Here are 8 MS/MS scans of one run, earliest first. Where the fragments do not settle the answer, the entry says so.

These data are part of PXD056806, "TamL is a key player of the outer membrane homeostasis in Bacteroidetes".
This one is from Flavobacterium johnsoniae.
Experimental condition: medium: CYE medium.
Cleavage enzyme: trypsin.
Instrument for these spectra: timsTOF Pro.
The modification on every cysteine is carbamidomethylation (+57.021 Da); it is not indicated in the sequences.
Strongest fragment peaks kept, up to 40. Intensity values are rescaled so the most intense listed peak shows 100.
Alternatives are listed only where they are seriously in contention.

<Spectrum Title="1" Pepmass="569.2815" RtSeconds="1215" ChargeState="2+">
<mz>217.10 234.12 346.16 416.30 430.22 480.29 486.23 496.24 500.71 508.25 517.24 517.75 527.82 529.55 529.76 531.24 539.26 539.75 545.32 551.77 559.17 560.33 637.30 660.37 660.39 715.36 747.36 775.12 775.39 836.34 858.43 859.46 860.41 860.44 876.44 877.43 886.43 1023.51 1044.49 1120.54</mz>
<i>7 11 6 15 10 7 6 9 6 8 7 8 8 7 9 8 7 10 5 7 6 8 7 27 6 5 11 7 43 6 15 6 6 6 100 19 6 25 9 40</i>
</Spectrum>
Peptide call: NFTDDELKR, probability 0.99
Calculated monoisotopic mass: 1136.5462 Da
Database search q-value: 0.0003
Peaks accounted for: y3+ = 416.30 | y5+ = 660.37 | y6+ = 775.39 | y7-H2O+ = 858.43 | y7+ = 876.44 | y8+ = 1023.51

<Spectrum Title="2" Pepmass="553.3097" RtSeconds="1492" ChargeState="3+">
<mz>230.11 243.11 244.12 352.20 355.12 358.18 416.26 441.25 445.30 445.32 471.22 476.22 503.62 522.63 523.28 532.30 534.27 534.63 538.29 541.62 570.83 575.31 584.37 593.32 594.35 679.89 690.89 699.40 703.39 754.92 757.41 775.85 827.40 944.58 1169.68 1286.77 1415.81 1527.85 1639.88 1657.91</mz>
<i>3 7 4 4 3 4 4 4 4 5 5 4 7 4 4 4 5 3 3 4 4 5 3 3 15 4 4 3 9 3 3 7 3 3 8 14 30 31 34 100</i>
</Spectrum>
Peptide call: not identified

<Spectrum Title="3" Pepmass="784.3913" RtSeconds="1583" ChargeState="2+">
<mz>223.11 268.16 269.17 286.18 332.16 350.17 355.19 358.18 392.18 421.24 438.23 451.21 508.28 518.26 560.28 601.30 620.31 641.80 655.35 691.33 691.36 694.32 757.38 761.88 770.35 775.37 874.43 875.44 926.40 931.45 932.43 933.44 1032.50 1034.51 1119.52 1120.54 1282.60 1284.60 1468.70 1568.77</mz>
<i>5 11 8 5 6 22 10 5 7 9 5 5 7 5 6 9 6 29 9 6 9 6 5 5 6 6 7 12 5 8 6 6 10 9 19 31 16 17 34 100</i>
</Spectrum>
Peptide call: not identified

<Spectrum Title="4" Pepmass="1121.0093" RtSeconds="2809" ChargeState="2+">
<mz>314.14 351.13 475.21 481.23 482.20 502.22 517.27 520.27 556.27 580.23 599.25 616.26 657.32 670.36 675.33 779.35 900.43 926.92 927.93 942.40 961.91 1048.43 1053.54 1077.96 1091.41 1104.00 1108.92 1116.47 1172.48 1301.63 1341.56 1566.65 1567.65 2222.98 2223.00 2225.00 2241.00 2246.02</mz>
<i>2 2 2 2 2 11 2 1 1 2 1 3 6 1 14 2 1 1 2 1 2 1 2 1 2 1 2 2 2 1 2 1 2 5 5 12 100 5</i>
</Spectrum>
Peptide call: SLTSQGTPQAVDNYYNPDDR, probability 0.90
Calculated monoisotopic mass: 2239.9982 Da
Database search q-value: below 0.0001
Species: Flavobacterium johnsoniae
Peaks accounted for: y4+ = 502.22 | b5+ = 517.27 | b6-H2O+ = 556.27 | y5-NH3+ = 599.25 | y5+ = 616.26 | b7-H2O+ = 657.32 | b7+ = 675.33 | b9+ = 900.43 | y16++ = 926.92 | y7+ = 942.40 | y17-NH3++ = 961.91 | y11+ = 1341.56 | y13+ = 1566.65 | y13+ isotope = 1567.65 | precursor+ = 2241.00

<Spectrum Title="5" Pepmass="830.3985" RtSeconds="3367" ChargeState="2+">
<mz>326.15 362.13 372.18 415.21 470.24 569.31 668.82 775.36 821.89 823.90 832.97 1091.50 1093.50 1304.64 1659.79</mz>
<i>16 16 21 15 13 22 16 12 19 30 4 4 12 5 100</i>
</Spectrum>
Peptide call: CPIVVSETMVEHMK, probability 0.60
Peaks accounted for: y3+ = 415.21 | b4+ = 470.24 | b5+ = 569.31 | precursor-NH3++ = 821.89 | y9+ = 1091.50 | precursor+ = 1659.79

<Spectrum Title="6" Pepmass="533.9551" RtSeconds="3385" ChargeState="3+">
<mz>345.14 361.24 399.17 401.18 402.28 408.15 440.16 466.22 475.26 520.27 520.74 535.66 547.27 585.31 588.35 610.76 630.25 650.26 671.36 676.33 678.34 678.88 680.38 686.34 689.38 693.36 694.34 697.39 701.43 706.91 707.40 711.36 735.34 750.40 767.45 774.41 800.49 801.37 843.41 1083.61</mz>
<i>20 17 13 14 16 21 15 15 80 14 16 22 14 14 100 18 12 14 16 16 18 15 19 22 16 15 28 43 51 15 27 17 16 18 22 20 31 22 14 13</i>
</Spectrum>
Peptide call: no reliable match

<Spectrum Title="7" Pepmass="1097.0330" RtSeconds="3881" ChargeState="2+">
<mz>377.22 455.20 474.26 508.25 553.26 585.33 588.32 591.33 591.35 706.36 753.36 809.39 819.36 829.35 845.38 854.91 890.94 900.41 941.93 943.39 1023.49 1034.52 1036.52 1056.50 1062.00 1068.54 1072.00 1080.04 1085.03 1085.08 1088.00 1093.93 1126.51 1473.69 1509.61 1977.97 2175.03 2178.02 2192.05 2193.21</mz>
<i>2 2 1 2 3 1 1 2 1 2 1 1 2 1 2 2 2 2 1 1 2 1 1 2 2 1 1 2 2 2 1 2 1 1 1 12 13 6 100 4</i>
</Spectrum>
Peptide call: QSPTGVQM(+15.99)NSIDLTDVNVMK, probability 0.60
Peaks accounted for: y3+ = 377.22 | b6-NH3+ = 553.26 | b8+ = 845.38 | y9+ = 1034.52 | precursor-H2O++ = 1088.00 | y18+ = 1977.97

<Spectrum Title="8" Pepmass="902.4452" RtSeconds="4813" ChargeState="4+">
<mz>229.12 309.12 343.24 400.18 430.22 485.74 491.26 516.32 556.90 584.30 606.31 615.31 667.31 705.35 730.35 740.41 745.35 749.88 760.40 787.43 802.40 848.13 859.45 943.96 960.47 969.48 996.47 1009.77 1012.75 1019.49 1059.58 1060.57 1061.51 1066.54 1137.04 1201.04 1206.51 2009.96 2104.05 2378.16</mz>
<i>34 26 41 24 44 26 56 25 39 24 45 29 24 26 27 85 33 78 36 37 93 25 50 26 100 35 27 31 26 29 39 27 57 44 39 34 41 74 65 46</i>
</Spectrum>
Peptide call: unassigned
Several fragments fit a peptide of similar m/z: GKPFGTTALVSMSGYVFELYNNPATTGPDVTTGGR [z=4] - y5+ = 491.26 | y7+ = 705.35 | b8+ = 760.40 | y8+ = 802.40 | y10+ = 960.47 | b11+ = 1059.58 | y19+ = 2009.96